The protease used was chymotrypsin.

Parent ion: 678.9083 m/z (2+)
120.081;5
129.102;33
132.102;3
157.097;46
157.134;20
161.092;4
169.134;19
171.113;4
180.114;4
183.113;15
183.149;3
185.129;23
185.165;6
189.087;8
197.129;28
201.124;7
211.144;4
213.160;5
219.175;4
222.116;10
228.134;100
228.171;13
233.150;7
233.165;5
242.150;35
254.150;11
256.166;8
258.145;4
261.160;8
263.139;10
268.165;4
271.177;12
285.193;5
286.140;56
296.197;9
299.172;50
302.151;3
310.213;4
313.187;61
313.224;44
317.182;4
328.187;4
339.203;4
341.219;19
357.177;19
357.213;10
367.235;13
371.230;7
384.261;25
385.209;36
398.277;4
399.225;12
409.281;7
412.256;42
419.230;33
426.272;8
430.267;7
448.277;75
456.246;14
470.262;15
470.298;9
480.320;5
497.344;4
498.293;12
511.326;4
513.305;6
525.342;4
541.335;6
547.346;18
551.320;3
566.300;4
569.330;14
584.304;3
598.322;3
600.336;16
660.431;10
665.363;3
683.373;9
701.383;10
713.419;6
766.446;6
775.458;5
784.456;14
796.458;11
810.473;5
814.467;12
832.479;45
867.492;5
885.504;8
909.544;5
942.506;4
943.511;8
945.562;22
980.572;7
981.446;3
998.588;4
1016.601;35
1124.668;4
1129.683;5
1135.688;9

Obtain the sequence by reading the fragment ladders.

At charge 2+, a precursor m/z of 678.9083 gives a neutral mass of 1355.802 Da.

The y-ion series, read from the C-terminus, with a start of 19.018 (water plus a proton):
y1 132.102: +113.084 = L/I
y2 233.150: +101.048 = T
y4 448.277: +215.127 = a gap that may be K + S (this step gives no order)
y5 547.346: +99.069 = V
y6 660.431: +113.085 = L/I
y7 775.458: +115.027 = D
y8 832.479: +57.021 = G
y9 945.562: +113.083 = L/I
y10 1016.601: +71.039 = A
y11 1129.683: +113.082 = L/I
What remains between the final y ion and the whole peptide (MH+)? 227.13 = a gap that may be A + R, or L/I + N, or Q + V (this step gives no order)

In the b series, reading runs from the N-terminus and begins at a proton (1.007):
b ion 157.097: +156.090 = a gap that may be R, or G + V (this step gives no order)
b ion 228.134: +71.037 = A
b ion 341.219: +113.085 = L/I
b ion 412.256: +71.037 = A
b ion 525.342: +113.086 = L/I
b ion 810.473: +285.131 = a gap that may be E + R, or V + W (this step gives no order)
b ion 909.544: +99.071 = V
b ion 1124.668: +215.124 = a gap that may be K + S (this step gives no order)
From the last b ion up to MH+ less water: 214.13 = a gap that may be L/I + T (this step gives no order)

Result: {156.090}ALALGDLV{215.124}TL, incomplete where a mass is shown. Each L may be isoleucine.

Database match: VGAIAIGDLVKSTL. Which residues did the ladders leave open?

156.090 Da is VG, whose residues add up to 156.090.
215.124 Da is KS, whose residues add up to 215.127.
Calculated mass 1355.802 Da; observed 1355.802 Da.

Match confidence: 0.99
What each peak is:
129.102: a2
132.102: y1
157.097: b2
228.134: b3
233.150: y2
242.150: internal GAI
256.166: internal AIA
286.140: internal IGD
299.172: internal KST-H2O
313.187: internal GAIA
313.224: a4
317.182: internal KST
328.187: internal DLV
341.219: b4
357.177: internal AIGD
384.261: a5
385.209: internal GDLV
399.225: internal IGDL
412.256: b5
430.267: y4-H2O
448.277: y4
497.344: a6
525.342: b6
547.346: y5
660.431: y6
775.458: y7
810.473: b9
814.467: y8-H2O
832.479: y8
909.544: b10
945.562: y9
998.588: y10-H2O
1016.601: y10
1124.668: b12
1129.683: y11